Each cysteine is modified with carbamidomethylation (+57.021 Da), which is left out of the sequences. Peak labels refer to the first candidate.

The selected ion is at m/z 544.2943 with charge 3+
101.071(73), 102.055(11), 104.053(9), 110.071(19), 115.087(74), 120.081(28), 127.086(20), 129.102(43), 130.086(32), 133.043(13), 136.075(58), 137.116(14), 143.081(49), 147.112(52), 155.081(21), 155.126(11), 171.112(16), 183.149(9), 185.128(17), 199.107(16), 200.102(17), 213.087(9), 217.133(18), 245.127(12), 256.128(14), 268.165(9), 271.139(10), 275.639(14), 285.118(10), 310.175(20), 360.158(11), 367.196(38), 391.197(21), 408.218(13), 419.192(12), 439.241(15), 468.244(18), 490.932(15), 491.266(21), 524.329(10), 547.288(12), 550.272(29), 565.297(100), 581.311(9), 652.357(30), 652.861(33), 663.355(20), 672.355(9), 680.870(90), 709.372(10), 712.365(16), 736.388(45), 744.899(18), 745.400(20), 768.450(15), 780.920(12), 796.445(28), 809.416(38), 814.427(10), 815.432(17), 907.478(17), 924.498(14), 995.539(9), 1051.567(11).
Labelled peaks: y1 +K 147.112, y2 +Y 310.175, y3 +G 367.196, y4 +T 468.244, y5 +P 565.297, y6 +F 712.365, y7 +P 809.416, y11++ 652.357, y12++ +G 680.870, y13++ +Q 744.899, b2 +AA 143.081, b3 +Q 271.139, b7 709.372, y1-H2O 129.102, y1-NH3 130.086, y5-H2O 547.288, y12-NH3++ 672.355, y13-NH3++ 736.388, a2 115.087, int. GP-CO 127.086, int. GP 155.081, int. PT-CO 171.112, int. PT 199.107, int. AQ 200.102, int. PF-CO 217.133, int. PF 245.127, int. PTG 256.128, int. PTGY 419.192, int. GPQR 439.241, imm Q 101.071, imm F 120.081, imm Y 136.075, y11++ isotope 652.861, y13++ isotope 745.400
Best candidate: AAQGPQRLPFPTGYK, probability 0.99
Formula: C75H115N21O20 | Theoretical neutral mass: 1629.8627 Da | Matched intensity: 72% | Species: Homo sapiens | Neutral mass: 1629.861 Da | Stretches of unproven order: P5-R7

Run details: Organism: Homo sapiens. Conditions of this sample: strain: HEK293; material: cells; extract: total proteome; method: SILAC labelling; fraction: 04. Enzyme: trypsin. Dissociation method: HCD.